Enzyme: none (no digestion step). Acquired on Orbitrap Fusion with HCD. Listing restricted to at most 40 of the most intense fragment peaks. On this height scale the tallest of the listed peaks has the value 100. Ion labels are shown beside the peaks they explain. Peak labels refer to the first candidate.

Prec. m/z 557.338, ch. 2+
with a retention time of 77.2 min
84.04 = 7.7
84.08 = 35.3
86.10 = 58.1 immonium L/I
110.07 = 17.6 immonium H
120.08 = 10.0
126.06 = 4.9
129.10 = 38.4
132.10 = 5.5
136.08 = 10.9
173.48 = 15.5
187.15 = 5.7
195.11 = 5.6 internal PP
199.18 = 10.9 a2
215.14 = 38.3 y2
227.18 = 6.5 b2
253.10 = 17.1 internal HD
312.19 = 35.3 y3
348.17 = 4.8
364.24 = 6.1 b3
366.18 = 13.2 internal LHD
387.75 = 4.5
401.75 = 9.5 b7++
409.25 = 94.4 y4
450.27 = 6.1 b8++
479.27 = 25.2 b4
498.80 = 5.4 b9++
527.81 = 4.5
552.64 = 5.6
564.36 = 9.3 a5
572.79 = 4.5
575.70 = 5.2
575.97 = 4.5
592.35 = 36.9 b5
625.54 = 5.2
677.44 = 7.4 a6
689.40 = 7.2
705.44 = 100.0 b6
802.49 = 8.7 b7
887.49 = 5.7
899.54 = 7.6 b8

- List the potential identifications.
  ILHDLIPPPV
Assignment confidence: 0.99